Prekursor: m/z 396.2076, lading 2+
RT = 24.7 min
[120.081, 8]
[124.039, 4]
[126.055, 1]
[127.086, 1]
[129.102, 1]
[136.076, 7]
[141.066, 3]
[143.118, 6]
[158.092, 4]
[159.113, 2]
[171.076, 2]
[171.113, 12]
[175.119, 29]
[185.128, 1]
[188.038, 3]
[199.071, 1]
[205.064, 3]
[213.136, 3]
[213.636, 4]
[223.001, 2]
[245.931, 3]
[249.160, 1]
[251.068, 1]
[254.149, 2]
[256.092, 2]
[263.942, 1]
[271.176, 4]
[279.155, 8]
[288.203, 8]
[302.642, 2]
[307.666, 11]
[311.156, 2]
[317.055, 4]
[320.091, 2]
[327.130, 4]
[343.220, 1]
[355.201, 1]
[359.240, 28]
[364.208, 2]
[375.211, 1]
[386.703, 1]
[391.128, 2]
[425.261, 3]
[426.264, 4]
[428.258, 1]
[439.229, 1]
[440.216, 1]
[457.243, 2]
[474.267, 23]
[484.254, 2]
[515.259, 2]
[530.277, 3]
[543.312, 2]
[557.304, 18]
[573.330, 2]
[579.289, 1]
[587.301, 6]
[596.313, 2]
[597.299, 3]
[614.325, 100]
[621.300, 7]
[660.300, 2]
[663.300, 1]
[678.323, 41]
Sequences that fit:
- IGM(ox)DAIR [99%]
Mods: oxidation on M3
Molecular formula: C32H58N10O11S
Precursor mass error: -0.1 ppm
Explained intensity: 74%
Cleavages seen: 6 of 6
From protein: RNA helicase (PTSG_06940, F2UF88)
Position in protein: 370-376
Organism: Salpingoeca rosetta
Annotated peaks: 143.118 is a2 | 158.092 is y1-NH3 | 171.113 is b2 | 175.119 is y1 | 185.128 is int AI | 205.064 is int GM(ox) | 254.149 is b3-CH4SO | 271.176 is y2-NH3 | 279.155 is y5-CH4SO++ | 288.203 is y2 | 302.642 is y5-NH3++ | 311.156 is y5++ | 320.091 is int GM(ox)D | 359.240 is y3 | 364.208 is precursor-CH4SO++ | 391.128 is int GM(ox)DA | 440.216 is b5-CH4SO | 457.243 is y4-NH3 | 474.267 is y4 | 557.304 is y5-CH4SO | 614.325 is y6-CH4SO | 621.300 is y5 | 678.323 is y6

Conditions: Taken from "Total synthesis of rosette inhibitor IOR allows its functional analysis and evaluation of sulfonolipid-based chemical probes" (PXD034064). The digest was prepared with trypsin.